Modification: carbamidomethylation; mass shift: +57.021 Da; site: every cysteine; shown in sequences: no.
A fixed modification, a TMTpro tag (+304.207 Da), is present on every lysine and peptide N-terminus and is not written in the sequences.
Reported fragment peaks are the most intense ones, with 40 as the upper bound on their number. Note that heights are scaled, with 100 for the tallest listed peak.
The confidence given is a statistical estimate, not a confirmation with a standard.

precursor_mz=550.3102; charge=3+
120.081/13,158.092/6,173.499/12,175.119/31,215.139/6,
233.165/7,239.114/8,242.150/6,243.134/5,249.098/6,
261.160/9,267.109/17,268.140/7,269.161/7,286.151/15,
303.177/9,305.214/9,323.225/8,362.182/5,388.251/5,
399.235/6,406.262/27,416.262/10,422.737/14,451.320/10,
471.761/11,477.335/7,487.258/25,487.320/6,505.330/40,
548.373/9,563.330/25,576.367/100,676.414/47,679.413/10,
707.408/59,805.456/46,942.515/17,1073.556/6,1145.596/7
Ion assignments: b3 = 576.37, b4 = 707.41, y5 = 676.41, y6 = 805.46, b2 = 505.33, y1 = 175.12, b1 = 406.26, y4 = 563.33, b6 2+ = 487.26, y7 = 942.52, int HE = 267.11, y2-NH3 = 286.15, b5 2+ = 422.74, immonium F = 120.08, y7 2+ = 471.76, y3 = 416.26, a4 = 679.41, a3 = 548.37, cleaved tag = 305.21, int IF = 261.16, y2 = 303.18, int HE-CO = 239.11, int IF-CO = 233.17, a2 = 477.34, int HE-H2O = 249.10, y8 = 1073.56, y1-NH3 = 158.09, y3-NH3 = 399.24, int LQ = 242.15, b2-H2O = 487.32, int EI-CO = 215.14, int EI = 243.13
Top candidate: TVAMHEIFLQR, 0.99
Modifications: only the fixed ones
Elemental formula: C68[13C]7H122N18[15N]2O19S
Calculated mass: 1647.9091 Da
Explained intensity: 91%
Backbone bonds with an ion: 10 of 10
Species: Rattus norvegicus
Stretches of unproven order: none

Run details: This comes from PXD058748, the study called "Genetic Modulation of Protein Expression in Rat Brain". The sample derives from Rattus norvegicus. The proteins had been digested by trypsin. Instrument: Orbitrap Fusion, HCD.